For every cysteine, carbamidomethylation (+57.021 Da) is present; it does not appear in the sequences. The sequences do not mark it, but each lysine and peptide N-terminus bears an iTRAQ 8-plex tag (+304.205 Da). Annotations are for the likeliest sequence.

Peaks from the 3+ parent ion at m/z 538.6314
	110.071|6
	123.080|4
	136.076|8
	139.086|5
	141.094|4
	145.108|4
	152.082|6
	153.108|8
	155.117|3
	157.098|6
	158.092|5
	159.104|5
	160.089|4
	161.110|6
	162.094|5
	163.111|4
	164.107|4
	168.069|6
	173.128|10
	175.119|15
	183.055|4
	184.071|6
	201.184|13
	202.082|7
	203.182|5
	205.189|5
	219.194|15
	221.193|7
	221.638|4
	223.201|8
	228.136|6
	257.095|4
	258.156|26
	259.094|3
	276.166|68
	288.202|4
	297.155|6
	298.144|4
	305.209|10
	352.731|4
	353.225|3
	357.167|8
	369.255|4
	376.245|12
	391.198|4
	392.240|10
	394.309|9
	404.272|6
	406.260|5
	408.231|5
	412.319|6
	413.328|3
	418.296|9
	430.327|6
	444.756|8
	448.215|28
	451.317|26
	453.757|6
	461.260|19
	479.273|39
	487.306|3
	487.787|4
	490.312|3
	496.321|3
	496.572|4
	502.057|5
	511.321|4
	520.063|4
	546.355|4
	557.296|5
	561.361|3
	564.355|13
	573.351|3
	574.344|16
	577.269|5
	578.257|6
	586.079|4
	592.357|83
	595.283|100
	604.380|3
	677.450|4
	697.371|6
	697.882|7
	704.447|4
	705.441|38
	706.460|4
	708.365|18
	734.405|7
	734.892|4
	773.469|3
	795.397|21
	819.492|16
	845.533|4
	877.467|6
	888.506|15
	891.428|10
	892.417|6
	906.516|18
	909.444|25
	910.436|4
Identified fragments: 158.092 (y1-NH3) | 175.119 (y1) | 184.071 (int. NS-H2O) | 202.082 (int. NS) | 258.156 (y2-H2O) | 276.166 (y2) | 298.144 (y5^2) | 305.209 (tag ion) | 391.198 (y3) | 392.240 (b1) | 448.215 (y4) | 461.260 (b2-H2O) | 479.273 (b2) | 564.355 (a3) | 574.344 (b3-H2O) | 577.269 (y5-H2O) | 578.257 (y5-NH3) | 592.357 (b3) | 595.283 (y5) | 677.450 (a4) | 705.441 (b4) | 708.365 (y6) | 795.397 (y7) | 819.492 (b5) | 888.506 (b6-H2O) | 891.428 (y8-H2O) | 892.417 (y8-NH3) | 906.516 (b6) | 909.444 (y8)
Rank 1: SSLLNSIFGDTR
Assignment confidence: 0.99
Next best: none
Modifications: only the fixed ones; Elemental formula: C63[13C]7H116N19[15N]O23; Bonds covered: 11 of 11; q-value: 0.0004; Protein: GTPase Der (PHATRDRAFT_17172, B7FRD0); Position in protein: 264-275; Species: Phaeodactylum tricornutum; Order not shown by the fragments: none

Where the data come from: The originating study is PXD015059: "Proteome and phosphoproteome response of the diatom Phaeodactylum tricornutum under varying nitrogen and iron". Sample: Phaeodactylum tricornutum. Sample conditions: material: cells. Protease used: trypsin. Measured on LTQ Orbitrap Velos.